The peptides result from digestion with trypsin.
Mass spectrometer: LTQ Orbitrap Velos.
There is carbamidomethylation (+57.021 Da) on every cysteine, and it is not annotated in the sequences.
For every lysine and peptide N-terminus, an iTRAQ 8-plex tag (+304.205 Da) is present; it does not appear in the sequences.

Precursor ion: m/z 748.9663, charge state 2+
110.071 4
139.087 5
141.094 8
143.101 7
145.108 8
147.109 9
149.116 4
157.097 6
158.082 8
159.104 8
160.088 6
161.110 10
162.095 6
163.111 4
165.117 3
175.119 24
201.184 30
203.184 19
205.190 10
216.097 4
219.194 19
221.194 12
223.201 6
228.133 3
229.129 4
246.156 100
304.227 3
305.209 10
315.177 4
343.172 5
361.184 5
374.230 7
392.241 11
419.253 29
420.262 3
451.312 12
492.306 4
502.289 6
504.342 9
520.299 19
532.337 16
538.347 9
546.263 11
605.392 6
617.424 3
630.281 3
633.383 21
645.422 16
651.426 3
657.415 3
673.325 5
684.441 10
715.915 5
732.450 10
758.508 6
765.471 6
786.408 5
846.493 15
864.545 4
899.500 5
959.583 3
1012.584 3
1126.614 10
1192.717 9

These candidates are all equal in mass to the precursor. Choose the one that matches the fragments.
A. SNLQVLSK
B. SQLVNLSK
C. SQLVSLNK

B, peptide SQLVNLSK.

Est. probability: 99%
Assigned peaks:
mz,ion
451.312,y1
538.347,y2
651.426,y3
765.471,y4
864.545,y5
392.241,b1
520.299,b2
633.383,b3
732.450,b4
846.493,b5
959.583,b6
374.230,y4-H2O²⁺
502.289,b2-H2O
492.306,a2
605.392,a3
305.209,tag ion